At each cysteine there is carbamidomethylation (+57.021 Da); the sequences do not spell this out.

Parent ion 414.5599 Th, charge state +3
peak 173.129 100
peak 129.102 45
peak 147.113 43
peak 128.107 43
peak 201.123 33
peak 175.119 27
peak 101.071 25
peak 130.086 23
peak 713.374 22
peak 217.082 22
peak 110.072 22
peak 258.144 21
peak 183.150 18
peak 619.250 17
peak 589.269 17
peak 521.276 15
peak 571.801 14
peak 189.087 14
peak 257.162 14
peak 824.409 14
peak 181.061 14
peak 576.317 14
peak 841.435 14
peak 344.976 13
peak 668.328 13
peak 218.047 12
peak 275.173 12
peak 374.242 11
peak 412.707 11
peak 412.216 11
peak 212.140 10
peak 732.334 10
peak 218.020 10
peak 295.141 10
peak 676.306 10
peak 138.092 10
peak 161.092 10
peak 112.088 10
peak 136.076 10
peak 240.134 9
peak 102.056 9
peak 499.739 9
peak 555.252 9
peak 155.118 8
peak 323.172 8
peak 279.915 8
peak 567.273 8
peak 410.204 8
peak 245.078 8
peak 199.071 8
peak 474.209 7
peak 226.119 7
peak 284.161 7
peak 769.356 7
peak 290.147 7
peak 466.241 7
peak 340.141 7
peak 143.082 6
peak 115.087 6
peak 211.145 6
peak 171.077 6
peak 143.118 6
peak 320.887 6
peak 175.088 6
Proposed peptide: VTSIQHW(ox)VQK
Certainty: 90%
Molecular formula: C56H88N16O16
Calculated monoisotopic mass: 1240.6564 Da
Precursor error: +1.2 ppm
Bonds covered: 8 of 9
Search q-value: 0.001
Protein: Haptoglobin-related protein (HPR, P00739)
Observed mass: 1240.658 Da
Order not fixed by the main ion series: S3-I4
Fragment assignments: Q immonium = 101.071; H immonium = 110.072; y(1)-H2O = 129.102; y(1)-NH3 = 130.086; y(2)++ = 138.092; y(1) = 147.113; internal TS-CO = 161.092; internal TS-H2O = 171.077; a(2) = 173.129; internal TS = 189.087; b(2) = 201.123; y(2)-H2O = 257.162; y(2)-NH3 = 258.144; y(2) = 275.173; internal HW(ox) = 340.141; y(3) = 374.242; y(6)-NH3++ = 412.707; internal SIQH = 466.241; y(8)++ = 521.276; internal QHW(ox)V = 567.273; y(9)++ = 571.801; y(4) = 576.317; y(5) = 713.374; y(6)-NH3 = 824.409; y(6) = 841.435

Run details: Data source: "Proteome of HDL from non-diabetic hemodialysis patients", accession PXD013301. Organism(s): Homo sapiens. The peptides result from digestion with trypsin. The measurements were made on Q Exactive.